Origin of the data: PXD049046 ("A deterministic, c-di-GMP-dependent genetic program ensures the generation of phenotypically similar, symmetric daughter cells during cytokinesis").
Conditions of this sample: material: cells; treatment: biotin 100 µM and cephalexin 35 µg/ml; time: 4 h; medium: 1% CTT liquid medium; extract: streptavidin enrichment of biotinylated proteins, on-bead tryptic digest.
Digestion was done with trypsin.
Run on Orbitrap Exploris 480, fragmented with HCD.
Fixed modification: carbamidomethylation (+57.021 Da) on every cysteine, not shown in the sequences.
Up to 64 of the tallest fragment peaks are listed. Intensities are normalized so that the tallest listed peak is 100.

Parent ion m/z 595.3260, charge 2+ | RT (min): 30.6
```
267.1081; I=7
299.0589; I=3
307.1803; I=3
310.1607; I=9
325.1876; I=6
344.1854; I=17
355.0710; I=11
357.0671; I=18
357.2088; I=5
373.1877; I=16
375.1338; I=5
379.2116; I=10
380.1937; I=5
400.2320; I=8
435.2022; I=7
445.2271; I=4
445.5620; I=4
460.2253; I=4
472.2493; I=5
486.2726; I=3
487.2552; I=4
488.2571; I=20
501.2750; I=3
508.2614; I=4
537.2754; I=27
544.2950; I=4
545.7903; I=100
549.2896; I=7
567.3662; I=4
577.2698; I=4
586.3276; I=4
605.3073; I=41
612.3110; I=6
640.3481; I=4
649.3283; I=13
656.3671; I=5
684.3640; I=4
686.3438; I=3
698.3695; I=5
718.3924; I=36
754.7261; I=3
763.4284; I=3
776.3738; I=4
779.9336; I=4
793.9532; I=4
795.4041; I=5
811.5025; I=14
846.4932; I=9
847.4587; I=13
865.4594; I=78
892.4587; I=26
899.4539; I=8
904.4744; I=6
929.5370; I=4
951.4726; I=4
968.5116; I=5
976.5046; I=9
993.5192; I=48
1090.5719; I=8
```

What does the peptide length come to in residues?
It contains 10 residues.

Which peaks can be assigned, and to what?
435.2022 y(3) +MER, 605.3073 y(5) +GL, 718.3924 y(6) +L, 865.4594 y(7) +F, 993.5192 y(8) +Q, 1090.5719 y(9) +P, 545.7903 y(9)^2, 325.1876 b(3) +VPQ, 488.2571 y(8)-H2O^2, 537.2754 y(9)-NH3^2, 307.1803 b(3)-H2O, 373.1877 internal-PQF, 486.2726 internal-PQFL

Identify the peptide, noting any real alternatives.
VPQFLGLMER (confident, 99%)

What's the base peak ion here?
The m/z 545.7903 peak is y(9)^2, meaning the last 9 residues (PQFLGLMER), charge 2+.

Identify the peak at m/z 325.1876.
Assignment for m/z 325.1876: b(3), i.e. the first 3 residues (VPQ), charge 1+.